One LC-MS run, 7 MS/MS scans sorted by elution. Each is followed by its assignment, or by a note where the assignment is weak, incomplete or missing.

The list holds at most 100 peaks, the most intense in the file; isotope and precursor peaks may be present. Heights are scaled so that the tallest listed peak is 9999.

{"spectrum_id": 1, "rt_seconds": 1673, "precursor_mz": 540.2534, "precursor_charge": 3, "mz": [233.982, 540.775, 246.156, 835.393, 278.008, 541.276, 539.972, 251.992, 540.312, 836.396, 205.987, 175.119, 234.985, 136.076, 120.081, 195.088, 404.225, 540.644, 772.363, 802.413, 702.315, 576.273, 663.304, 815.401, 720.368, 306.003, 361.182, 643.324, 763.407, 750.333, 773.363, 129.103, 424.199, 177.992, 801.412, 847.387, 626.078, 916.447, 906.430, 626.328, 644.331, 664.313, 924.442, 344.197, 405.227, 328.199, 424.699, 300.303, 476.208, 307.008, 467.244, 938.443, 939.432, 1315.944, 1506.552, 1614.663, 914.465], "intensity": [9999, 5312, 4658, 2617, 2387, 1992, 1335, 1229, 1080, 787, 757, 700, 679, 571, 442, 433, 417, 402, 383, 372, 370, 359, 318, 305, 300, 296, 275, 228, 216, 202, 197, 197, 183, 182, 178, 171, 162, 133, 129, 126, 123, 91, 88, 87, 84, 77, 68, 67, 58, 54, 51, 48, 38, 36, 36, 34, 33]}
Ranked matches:
#1 KGAAWEEPSSGN(deam)GTAR - 98%
Mods: deamidation on N12; Elemental formula: C67H103N21O26; Calculated mass: 1617.7383 Da; Bonds covered: 9 of 15; Order not fixed by the main ion series: K1-A4, W5-E6, G11-N12, G13-T14
Peak assignments: 120.081 is b3-H2O^2 | 175.119 is y1 | 246.156 is y2 | 328.199 is b4 | 404.225 is y4 | 405.227 is y4 M+1 | 424.199 is y9^2 | 424.699 is y9^2 M+1 | 576.273 is y6 | 643.324 is b6 | 644.331 is b6 M+1 | 663.304 is y7 | 664.313 is y7 M+1 | 750.333 is y8 | 772.363 is b7 | 773.363 is b7 M+1 | 847.387 is y9 | 938.443 is b9-H2O

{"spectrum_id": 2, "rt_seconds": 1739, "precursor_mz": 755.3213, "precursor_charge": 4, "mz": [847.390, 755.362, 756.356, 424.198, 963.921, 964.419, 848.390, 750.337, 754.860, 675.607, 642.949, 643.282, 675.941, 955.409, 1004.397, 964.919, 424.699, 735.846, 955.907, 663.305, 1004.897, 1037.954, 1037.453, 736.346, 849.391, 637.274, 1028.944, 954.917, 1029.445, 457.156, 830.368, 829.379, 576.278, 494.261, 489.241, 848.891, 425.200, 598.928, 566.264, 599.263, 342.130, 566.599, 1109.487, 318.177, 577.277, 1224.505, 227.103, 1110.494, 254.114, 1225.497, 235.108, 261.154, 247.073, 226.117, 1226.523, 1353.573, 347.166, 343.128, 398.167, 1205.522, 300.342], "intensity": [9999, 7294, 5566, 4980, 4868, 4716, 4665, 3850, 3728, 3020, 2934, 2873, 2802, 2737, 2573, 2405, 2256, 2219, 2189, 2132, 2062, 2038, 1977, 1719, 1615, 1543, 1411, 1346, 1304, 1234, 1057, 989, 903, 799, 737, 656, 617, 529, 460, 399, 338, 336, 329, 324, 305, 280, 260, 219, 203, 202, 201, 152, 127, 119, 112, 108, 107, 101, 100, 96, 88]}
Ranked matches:
#1 QRTSGSGFHREGST(ph)PEDDFPSSSGNGNK - 20%
#2 QRTS(ph)GSGFHREGSTPEDDFPSSSGNGNK - 20%
#3 QRTSGS(ph)GFHREGSTPEDDFPSSSGNGNK - 20%
#4 QRTSGSGFHREGS(ph)TPEDDFPSSSGNGNK - 15%
Peak assignments, assuming the first: 227.103 is PE internal | 261.154 is y2 | 318.177 is y3 | 342.130 is PED internal | 424.198 is y9^2 | 424.699 is y9^2 M+1 | 425.200 is y9^2 M+2 | 457.156 is PEDD internal | 489.241 is y5 | 576.278 is y6 | 577.277 is y6 M+1 | 598.928 is b16^3 | 599.263 is b16^3 M+1 | 637.274 is b17^3 | 663.305 is y7 | 675.607 is b18^3 | 675.941 is b18^3 M+1 | 735.846 is b14-H3PO4^2 | 736.346 is b14-H3PO4^2 M+1 | 750.337 is y8 | 829.379 is y9-H2O | 830.368 is y9-NH3 | 847.390 is y9 | 848.390 is y9 M+1 | 849.391 is y9 M+2 | 963.921 is b18-H3PO4^2 | 964.419 is b18-H3PO4^2 M+1 | 964.919 is b18-H3PO4^2 M+2 | 1004.397 is b18-NH3^2 | 1004.897 is b18-NH3^2 M+1 | 1037.453 is b19-H3PO4^2 | 1037.954 is b19-H3PO4^2 M+1 | 1109.487 is y11 | 1110.494 is y11 M+1 | 1224.505 is y12 | 1353.573 is y13

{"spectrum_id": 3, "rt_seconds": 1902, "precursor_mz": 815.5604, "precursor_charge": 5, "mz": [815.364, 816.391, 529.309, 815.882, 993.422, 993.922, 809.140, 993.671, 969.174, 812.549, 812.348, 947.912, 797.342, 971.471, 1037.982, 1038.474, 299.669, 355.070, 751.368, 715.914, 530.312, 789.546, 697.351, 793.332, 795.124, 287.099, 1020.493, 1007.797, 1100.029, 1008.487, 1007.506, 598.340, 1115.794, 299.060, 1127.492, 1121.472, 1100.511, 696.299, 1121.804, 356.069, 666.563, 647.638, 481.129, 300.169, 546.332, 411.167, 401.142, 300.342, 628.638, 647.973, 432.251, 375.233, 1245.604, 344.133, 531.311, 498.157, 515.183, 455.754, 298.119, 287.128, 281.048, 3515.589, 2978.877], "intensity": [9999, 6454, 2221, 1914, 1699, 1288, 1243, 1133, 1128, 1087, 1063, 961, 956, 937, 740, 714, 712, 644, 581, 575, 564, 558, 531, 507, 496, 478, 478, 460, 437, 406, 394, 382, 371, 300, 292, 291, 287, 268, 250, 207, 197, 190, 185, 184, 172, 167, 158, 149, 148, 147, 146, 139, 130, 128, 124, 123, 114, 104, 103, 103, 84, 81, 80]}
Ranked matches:
#1 NGDNNSSNHNGEGNGPSSHSAVGPSFTGRTEPSKS(ph)PGSLR - 90%
Mods: phosphorylation on S35; Elemental formula: C160H250N57O67P; Calculated mass: 4072.7645 Da; Bonds covered: 11 of 39; Order not fixed by the main ion series: N1-D3, S6-A21, P24-E31, P32-K34, S38-R40
Peak assignments: 287.099 is b3 | 299.669 is y6-H3PO4^2 | 300.169 is y6-H3PO4^2 M+1 | 375.233 is y3 | 401.142 is b4 | 432.251 is y4 | 455.754 is y9-H3PO4^2 | 498.157 is b5-NH3 | 515.183 is b5 | 529.309 is y5 | 530.312 is y5 M+1 | 531.311 is y5 M+2 | 598.340 is y6-H3PO4 | 628.638 is y17^3 | 647.638 is y18^3 | 647.973 is y18^3 M+1 | 696.299 is y6 | 1008.487 is y9 | 1020.493 is y19^2

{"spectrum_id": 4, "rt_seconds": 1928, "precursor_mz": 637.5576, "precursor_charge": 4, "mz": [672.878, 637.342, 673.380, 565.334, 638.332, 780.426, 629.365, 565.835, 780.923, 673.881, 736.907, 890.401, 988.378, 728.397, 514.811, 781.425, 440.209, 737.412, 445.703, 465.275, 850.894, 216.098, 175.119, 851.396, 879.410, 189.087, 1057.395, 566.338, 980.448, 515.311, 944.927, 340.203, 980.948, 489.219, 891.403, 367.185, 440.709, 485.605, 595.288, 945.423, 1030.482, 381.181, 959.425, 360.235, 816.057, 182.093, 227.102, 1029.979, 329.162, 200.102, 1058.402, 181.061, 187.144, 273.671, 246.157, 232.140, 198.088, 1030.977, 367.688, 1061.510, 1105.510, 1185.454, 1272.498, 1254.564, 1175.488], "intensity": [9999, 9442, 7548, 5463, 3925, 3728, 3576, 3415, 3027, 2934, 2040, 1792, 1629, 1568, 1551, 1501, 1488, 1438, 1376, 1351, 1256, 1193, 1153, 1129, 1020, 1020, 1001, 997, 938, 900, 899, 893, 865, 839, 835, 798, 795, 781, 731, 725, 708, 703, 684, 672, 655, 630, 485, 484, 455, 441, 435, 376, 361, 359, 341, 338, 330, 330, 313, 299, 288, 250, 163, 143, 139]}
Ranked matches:
#1 TSSRYS(ph)PESQSQTVLHPRPGPR - 90%
Mods: phosphorylation on S6; Elemental formula: C104H168N35O38P; Calculated mass: 2546.2027 Da; Bonds covered: 12 of 21; Order not fixed by the main ion series: S3-Y5, S6-E8, L15-H16, P17-P21
Peak assignments: 175.119 is y1 | 189.087 is b2 | 198.088 is SQ-H2O internal | 216.098 is SQ internal | 227.102 is PE internal | 340.203 is y6^2 | 381.181 is b7-H3PO4^2 | 445.703 is b8-H3PO4^2 | 465.275 is y8^2 | 489.219 is b9-H3PO4^2 | 514.811 is y9^2 | 515.311 is y9^2 M+1 | 565.334 is y10^2 | 565.835 is y10^2 M+1 | 566.338 is y10^2 M+2 | 595.288 is b5 | 629.365 is y11^2 | 672.878 is y12^2 | 673.380 is y12^2 M+1 | 673.881 is y12^2 M+2 | 728.397 is y13-NH3^2 | 736.907 is y13^2 | 737.412 is y13^2 M+1 | 780.426 is y14^2 | 780.923 is y14^2 M+1 | 781.425 is y14^2 M+2 | 816.057 is y21^3 | 890.401 is b8-H3PO4 | 891.403 is b8-H3PO4 M+1 | 988.378 is b8 | 1057.395 is b9-H2O | 1058.402 is b9-H2O M+1 | 1185.454 is b10-H2O | 1272.498 is b11-H2O

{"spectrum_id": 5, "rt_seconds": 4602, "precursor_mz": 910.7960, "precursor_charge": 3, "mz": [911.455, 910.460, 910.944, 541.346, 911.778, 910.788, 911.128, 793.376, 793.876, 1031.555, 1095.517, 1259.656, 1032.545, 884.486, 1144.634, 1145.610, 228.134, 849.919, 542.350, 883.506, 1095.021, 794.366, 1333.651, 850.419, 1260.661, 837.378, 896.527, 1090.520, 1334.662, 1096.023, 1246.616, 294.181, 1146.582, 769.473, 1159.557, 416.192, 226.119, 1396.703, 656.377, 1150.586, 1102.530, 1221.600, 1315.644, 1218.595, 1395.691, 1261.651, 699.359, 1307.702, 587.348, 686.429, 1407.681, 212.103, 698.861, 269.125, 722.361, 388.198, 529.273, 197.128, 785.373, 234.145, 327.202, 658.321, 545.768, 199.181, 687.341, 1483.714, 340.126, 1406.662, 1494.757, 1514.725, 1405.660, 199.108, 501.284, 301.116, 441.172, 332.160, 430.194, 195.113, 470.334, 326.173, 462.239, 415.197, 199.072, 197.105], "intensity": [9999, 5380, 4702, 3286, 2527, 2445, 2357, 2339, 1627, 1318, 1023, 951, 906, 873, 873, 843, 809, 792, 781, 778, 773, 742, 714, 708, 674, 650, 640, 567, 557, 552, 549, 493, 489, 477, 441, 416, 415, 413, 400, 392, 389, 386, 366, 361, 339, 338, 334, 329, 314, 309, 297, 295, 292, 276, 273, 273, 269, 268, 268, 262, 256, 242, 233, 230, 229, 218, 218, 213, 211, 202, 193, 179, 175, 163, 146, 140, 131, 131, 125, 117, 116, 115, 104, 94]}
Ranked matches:
#1 WMLRQETSLTSHDLFDIDPVVAR with an M+1 precursor - 90%
Mods: none; Elemental formula: C121H189N33O37S; Calculated mass: 2728.3643 Da; Bonds covered: 8 of 22; Order not fixed by the main ion series: W1-T10, D16-I17, P19-R23
Peak assignments: 197.128 is PV internal | 326.173 is IDP internal | 340.126 is SHD internal | 441.172 is TSHD internal | 541.346 is y5 | 542.350 is y5 M+1 | 656.377 is y6 | 658.321 is b11-H2O^2 | 698.861 is y12^2 | 699.359 is y12^2 M+1 | 793.376 is b13^2 | 793.876 is b13^2 M+1 | 849.919 is b14^2 | 850.419 is b14^2 M+1 | 884.486 is y8 | 910.460 is parent^3 | 910.788 is parent^3 M+1 | 911.128 is parent^3 M+2 | 1031.555 is y9 | 1095.021 is b18^2 | 1095.517 is b18^2 M+1 | 1096.023 is b18^2 M+2 | 1144.634 is y10 | 1246.616 is b10 | 1259.656 is y11 | 1260.661 is y11 M+1 | 1315.644 is b11-H2O | 1333.651 is b11 | 1334.662 is b11 M+1 | 1396.703 is y12

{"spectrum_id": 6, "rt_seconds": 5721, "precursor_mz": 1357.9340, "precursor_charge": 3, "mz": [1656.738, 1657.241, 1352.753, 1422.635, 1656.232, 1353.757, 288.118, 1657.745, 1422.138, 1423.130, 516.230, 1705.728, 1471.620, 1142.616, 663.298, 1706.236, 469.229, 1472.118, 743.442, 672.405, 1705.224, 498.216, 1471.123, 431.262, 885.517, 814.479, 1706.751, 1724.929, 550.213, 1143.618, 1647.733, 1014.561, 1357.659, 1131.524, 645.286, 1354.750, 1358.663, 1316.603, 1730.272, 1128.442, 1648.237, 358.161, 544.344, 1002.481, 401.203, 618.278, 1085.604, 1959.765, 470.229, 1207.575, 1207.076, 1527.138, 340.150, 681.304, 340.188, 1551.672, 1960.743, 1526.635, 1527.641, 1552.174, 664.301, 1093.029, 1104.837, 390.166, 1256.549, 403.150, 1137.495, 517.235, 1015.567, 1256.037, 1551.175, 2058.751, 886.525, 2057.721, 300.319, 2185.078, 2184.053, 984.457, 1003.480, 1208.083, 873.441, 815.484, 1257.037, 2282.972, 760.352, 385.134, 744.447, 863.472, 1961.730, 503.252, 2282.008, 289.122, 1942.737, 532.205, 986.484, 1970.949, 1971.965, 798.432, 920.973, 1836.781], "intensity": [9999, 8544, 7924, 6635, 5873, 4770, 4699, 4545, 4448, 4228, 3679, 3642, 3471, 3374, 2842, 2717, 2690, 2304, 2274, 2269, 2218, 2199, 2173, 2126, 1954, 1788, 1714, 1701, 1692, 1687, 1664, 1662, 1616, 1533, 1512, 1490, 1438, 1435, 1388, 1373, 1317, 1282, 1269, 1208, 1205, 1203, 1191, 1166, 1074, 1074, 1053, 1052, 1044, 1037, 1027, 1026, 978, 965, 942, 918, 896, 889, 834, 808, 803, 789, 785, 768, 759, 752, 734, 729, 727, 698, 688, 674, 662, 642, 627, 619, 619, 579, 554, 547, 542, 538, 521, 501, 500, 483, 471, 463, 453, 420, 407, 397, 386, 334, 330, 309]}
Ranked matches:
#1 SAELDFPLEEPDSMGGDSGS(ph)MDEKDPLGAEAAAGALGQVK - 50%
#2 SAELDFPLEEPDSMGGDS(ph)GSMDEKDPLGAEAAAGALGQVK - 40%
Peak assignments, assuming the first: 288.118 is b3 | 289.122 is b3 M+1 | 340.150 is ELD-H2O internal | 340.188 is PLE internal | 358.161 is ELD internal | 401.203 is b4 | 431.262 is y4 | 469.229 is PLEE internal | 470.229 is PLEE internal M+1 | 498.216 is b5-H2O | 516.230 is b5 | 517.235 is b5 M+1 | 544.344 is y5 | 645.286 is b6-H2O | 663.298 is b6 | 664.301 is b6 M+1 | 672.405 is y7 | 743.442 is y8 | 744.447 is y8 M+1 | 760.352 is b7 | 798.432 is y17^2 | 814.479 is y9 | 815.484 is y9 M+1 | 873.441 is b8 | 885.517 is y10 | 886.525 is y10 M+1 | 984.457 is b9-H2O | 1002.481 is b9 | 1003.480 is b9 M+1 | 1014.561 is y11 | 1015.567 is y11 M+1 | 1085.604 is y12 | 1131.524 is b10 | 1142.616 is y13 | 1143.618 is y13 M+1 | 1207.076 is y26-H3PO4^2 | 1207.575 is y26-H3PO4^2 M+1 | 1208.083 is y26-H3PO4^2 M+2 | 1256.037 is y26^2 | 1256.549 is y26^2 M+1 | 1352.753 is y15 | 1353.757 is y15 M+1 | 1354.750 is y15 M+2 | 1422.138 is y30-H3PO4^2 | 1422.635 is y30-H3PO4^2 M+1 | 1423.130 is y30-H3PO4^2 M+2 | 1471.123 is y30^2 | 1471.620 is y30^2 M+1 | 1472.118 is y30^2 M+2 | 1526.635 is y31-H2O^2 | 1527.138 is y31-H2O^2 M+1 | 1527.641 is y31-H2O^2 M+2 | 1551.175 is y32-H3PO4^2 | 1551.672 is y32-H3PO4^2 M+1 | 1552.174 is y32-H3PO4^2 M+2 | 1647.733 is y33-H2O^2 | 1648.237 is y33-H2O^2 M+1 | 1656.232 is y34-H3PO4^2 | 1656.738 is y34-H3PO4^2 M+1 | 1657.241 is y34-H3PO4^2 M+2 | 1657.745 is y34-H3PO4^2 M+3 | 1705.224 is y34^2 | 1705.728 is y34^2 M+1 | 1706.236 is y34^2 M+2 | 1706.751 is y34^2 M+3 | 1724.929 is y18 | 2184.053 is y23-H3PO4 | 2282.008 is y23

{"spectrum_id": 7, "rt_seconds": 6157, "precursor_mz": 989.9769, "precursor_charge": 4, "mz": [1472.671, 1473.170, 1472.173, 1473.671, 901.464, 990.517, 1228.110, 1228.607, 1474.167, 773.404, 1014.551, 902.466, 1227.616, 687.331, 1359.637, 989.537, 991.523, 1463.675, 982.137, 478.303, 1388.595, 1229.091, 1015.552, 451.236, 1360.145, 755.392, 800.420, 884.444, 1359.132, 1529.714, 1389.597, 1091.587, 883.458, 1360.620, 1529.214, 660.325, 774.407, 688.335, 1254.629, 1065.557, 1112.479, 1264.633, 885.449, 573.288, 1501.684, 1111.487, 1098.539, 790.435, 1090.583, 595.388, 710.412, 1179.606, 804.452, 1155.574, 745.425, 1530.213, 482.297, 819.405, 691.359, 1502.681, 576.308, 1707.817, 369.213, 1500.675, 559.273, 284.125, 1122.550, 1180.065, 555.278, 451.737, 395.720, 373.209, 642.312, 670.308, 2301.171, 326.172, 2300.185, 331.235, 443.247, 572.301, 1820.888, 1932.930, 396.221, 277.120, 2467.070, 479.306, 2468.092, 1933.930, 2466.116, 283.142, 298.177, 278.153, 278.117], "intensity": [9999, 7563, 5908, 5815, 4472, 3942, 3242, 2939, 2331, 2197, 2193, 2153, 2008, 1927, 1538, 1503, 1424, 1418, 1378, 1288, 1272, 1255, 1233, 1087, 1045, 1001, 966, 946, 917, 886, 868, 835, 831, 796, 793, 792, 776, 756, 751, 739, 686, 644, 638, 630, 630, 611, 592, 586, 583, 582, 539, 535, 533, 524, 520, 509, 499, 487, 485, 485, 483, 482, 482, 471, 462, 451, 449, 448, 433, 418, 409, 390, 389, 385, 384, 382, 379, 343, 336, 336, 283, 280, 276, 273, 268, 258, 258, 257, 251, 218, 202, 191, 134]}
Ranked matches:
#1 TLDKDSLQLPEGLCLM(ox)QTS(-h2o)FGDVPHFGVFCSDFIAK - 10%
#2 TLDKDSLQLPEGLCLM(ox)QTSFGD(-h2o)VPHFGVFCSDFIAK - 5%
#3 TLDKDSLQLPEGLCLM(ox)QT(-h2o)SFGDVPHFGVFCSDFIAK - 5%
#4 TLDKDSLQLPEGLCLM(ox)QTSFGDVPHFGVFCS(-h2o)DFIAK - 5%
Peak assignments, assuming the first: 284.125 is PEG internal | 331.235 is y3 | 451.236 is b8^2 | 451.737 is b8^2 M+1 | 478.303 is y4 | 479.306 is y4 M+1 | 555.278 is b5-H2O | 573.288 is b5 | 576.308 is y5-NH3 | 642.312 is b6-H2O | 660.325 is b6 | 755.392 is b7-H2O | 773.404 is b7 | 774.407 is b7 M+1 | 883.458 is b8-H2O | 884.444 is b8-NH3 | 885.449 is b8-NH3 M+1 | 901.464 is b8 | 902.466 is b8 M+1 | 1014.551 is b9 | 1015.552 is b9 M+1 | 1359.132 is y25^2 | 1359.637 is y25^2 M+1 | 1360.145 is y25^2 M+2 | 1463.675 is y27-NH3^2 | 1472.173 is y27^2 | 1472.671 is y27^2 M+1 | 1473.170 is y27^2 M+2 | 1473.671 is y27^2 M+3

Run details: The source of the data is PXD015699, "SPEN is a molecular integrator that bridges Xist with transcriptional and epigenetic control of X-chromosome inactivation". Origin (species): Mus musculus. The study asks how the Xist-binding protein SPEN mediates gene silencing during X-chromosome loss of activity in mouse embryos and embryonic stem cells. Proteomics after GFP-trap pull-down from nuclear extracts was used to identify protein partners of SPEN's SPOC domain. Sample details: material: nuclear extract; extract: GFP-trap immunoprecipitate. For digestion, trypsin was used. Instrument: Q Exactive HF-X; fragmentation: HCD.